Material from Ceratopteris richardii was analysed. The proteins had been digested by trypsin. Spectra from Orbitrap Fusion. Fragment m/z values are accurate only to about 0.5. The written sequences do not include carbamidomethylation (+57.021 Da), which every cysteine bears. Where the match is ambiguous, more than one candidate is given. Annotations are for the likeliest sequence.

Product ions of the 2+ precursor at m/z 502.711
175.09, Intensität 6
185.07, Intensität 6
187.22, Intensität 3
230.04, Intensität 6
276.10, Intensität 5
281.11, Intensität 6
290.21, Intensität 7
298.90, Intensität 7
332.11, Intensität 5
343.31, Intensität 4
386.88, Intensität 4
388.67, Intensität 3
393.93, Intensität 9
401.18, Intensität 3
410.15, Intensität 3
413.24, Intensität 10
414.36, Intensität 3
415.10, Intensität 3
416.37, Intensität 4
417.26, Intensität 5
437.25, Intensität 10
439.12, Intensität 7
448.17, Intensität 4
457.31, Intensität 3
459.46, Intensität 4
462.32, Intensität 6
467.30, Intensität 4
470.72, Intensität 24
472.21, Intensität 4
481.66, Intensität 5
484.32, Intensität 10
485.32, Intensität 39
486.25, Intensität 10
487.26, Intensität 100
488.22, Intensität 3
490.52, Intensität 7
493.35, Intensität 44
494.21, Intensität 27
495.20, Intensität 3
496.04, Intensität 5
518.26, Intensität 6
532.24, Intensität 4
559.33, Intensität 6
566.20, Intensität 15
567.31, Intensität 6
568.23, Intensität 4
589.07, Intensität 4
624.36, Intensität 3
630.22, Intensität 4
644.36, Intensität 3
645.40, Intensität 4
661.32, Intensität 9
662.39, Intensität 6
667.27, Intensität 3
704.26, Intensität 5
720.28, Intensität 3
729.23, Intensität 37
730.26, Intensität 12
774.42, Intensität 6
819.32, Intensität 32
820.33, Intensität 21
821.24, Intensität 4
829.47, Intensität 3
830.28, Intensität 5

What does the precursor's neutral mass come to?
In daltons, 1003.407, from (m/z − 1.00728) × 2.

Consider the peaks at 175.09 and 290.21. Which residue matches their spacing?
The peaks are 115.12 apart, matching aspartate (D) with residue mass 115.03.

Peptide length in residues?
7 residues long.

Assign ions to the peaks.
175.09 y1; 276.10 b2; 290.21 y2; 437.25 y3; 439.12 b3; 493.35 precursor-H2O²⁺; 566.20 y4; 567.31 y4 isotope; 729.23 y5; 730.26 y5 isotope; 830.28 b6

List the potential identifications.
M[+15.9949]QYEFDR
Est. probability: 98%

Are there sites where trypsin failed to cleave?
Missed cleavages: none.